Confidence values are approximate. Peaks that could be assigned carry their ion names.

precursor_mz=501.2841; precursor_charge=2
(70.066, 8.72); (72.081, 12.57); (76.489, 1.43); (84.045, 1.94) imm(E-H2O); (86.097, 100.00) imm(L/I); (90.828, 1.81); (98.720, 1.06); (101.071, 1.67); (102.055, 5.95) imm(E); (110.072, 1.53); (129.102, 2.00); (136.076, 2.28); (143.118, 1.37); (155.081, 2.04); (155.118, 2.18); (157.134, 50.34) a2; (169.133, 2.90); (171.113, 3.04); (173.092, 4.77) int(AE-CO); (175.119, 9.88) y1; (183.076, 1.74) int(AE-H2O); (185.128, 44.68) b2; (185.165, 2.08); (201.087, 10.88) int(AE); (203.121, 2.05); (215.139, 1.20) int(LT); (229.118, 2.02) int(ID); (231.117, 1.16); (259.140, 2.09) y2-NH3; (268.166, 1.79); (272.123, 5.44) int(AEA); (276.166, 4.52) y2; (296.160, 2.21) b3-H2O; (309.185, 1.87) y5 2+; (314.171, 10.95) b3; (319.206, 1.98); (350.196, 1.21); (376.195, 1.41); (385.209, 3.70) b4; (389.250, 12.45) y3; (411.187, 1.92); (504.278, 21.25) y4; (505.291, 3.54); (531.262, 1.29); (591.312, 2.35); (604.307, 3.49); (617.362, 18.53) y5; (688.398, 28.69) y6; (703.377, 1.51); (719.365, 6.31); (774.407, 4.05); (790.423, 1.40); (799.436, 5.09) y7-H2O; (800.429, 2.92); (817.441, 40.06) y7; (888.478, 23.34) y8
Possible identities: {"LAEAIDLTR": 0.99}
PTMs: none
Calculated mass: 1000.5553 Da
Error: -1.7 ppm
Matched intensity: 83%
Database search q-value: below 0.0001
From protein: phosphoserine transaminase (Pden_0813, A1B081)
Position in protein: 49-57
Observed mass: 1000.554 Da
Residues the ladder does not order: none
Further peaks fit a co-eluting peptide: VMATQPVAVVENSR [z=3] - b2 231.117, y3 376.195, b5 531.262, y5 604.307, y6 703.377, y7 774.407

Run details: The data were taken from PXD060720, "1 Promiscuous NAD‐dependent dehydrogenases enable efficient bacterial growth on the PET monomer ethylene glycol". Sample source (organism): Paracoccus denitrificans SD1. Conditions of this sample: material: cells. Proteins were subjected to digestion with trypsin. Instrument and fragmentation method: Orbitrap Exploris 480, HCD.